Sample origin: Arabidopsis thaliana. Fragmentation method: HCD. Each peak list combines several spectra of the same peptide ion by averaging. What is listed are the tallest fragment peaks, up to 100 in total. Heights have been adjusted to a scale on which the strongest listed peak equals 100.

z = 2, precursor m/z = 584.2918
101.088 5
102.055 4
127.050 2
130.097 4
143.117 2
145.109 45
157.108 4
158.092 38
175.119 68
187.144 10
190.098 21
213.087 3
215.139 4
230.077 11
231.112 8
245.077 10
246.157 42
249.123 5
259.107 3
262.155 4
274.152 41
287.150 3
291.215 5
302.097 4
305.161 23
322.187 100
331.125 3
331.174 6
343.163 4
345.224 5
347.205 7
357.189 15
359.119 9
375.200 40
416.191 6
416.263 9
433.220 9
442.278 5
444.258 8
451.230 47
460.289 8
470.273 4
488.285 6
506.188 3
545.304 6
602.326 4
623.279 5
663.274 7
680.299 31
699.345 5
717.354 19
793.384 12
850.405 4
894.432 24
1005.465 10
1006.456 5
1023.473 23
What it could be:
#1 [iTRAQ4plex]-ETIGGDEFR	very strong
Molecular formula: C47[13C]3H78N13[15N]O18 | Intensity explained: 81% | Protein match: ATP-dependent zinc metalloprotease FTSH 2, chloroplastic (FTSH2, O80860) | Location: 655-663 | Protein's organism: Arabidopsis thaliana
Assigned peaks:
  102.055 Imm-E
  145.109 tag ion
  157.108 y1-H2O
  158.092 y1-NH3
  175.119 y1
  187.144 internal-TI-CO
  215.139 internal-TI
  230.077 internal-GGD
  245.077 internal-DE
  246.157 a1
  274.152 b1
  302.097 internal-GDE
  305.161 y2-NH3
  322.187 y2
  343.163 internal-IGGD
  347.205 a2
  357.189 b2-H2O
  359.119 internal-GGDE
  375.200 b2
  433.220 y3-H2O
  451.230 y3
  460.289 a3
  470.273 b3-H2O
  488.285 b3
  545.304 b4
  602.326 b5
  623.279 y5
  663.274 y6-NH3
  680.299 y6
  699.345 b6-H2O
  717.354 b6
  793.384 y7
  894.432 y8